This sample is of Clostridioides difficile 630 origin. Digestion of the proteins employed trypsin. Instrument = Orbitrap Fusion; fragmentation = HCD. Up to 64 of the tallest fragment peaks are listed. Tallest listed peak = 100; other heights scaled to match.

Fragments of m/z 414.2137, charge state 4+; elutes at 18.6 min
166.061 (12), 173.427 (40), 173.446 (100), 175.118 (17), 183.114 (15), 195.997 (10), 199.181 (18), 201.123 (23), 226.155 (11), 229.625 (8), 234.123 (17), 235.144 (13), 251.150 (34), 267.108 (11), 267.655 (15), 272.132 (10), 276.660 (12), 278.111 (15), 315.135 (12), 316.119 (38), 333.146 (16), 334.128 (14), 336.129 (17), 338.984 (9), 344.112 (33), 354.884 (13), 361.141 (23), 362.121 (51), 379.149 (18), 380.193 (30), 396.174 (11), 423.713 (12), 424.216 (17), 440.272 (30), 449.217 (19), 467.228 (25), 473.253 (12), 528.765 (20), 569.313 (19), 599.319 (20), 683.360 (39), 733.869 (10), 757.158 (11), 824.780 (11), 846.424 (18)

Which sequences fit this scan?
  IHESIEVYNEHRK [confident]

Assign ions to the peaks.
251.150 b2+ | 380.193 b3+ | 423.713 y6++ | 440.272 y3+ | 449.217 b4-H2O+ | 467.228 b4+ | 473.253 y7++ | 528.765 y8-H2O++ | 569.313 y4+ | 683.360 y5+ | 846.424 y6+

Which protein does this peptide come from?
(R)-2-hydroxyisocaproyl-CoA dehydratase beta subunit (hadC, Q5U923), residues 160 to 172.

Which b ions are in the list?
b2, b3 and b4.

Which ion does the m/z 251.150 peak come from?
At m/z 251.150: b2+, corresponding to the first 2 residues (IH), charge 1+.